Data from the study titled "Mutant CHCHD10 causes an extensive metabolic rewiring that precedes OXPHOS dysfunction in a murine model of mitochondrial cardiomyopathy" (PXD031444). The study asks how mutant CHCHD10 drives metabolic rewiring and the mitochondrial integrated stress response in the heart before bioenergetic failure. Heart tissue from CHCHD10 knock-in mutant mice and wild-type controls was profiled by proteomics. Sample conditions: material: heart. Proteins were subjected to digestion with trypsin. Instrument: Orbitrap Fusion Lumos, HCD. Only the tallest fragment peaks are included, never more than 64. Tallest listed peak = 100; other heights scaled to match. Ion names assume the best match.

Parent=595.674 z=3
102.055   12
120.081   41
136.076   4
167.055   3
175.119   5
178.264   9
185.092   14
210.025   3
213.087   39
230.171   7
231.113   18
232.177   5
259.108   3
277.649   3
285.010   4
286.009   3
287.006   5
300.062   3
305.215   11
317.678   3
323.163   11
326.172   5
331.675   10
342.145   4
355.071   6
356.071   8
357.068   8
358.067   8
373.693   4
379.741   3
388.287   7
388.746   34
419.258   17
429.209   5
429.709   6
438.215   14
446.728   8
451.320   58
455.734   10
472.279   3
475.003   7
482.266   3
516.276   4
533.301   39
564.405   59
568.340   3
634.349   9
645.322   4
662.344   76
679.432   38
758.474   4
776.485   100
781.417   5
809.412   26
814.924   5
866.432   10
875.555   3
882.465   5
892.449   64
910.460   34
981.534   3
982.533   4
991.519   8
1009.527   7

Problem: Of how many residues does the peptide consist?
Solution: Its length is 10 residues.

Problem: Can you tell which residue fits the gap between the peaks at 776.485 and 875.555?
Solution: The separation is 99.070, consistent with valine (V) at residue mass 99.068.

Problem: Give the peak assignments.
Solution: 451.320 -> y1 +K(+304.21) | 564.405 -> y2 +L | 679.432 -> y3 +D | 776.485 -> y4 +P | 388.746 -> y4^2 | 875.555 -> y5 +V | 419.258 -> b1 +(+304.21)-N | 533.301 -> b2 +N | 662.344 -> b3 +E | 809.412 -> b4 +F | 910.460 -> b5 +T | 1009.527 -> b6 +V | 758.474 -> y4-H2O | 379.741 -> y4-H2O^2 | 516.276 -> b2-NH3 | 645.322 -> b3-NH3 | 892.449 -> b5-H2O | 991.519 -> b6-H2O | 634.349 -> a3 | 781.417 -> a4 | 882.465 -> a5 | 981.534 -> a6 | 185.092 -> int PD-CO | 213.087 -> int PD | 326.172 -> int PDL | 102.055 -> E immonium | 120.081 -> F immonium | 305.215 -> tag ion | 982.533 -> a6 M+1

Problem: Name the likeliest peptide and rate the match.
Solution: (+304.21)-NNEFTVPDLK(+304.21) (99%)

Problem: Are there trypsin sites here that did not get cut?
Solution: No.

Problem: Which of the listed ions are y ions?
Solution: y1, y2, y3, y4 and y5.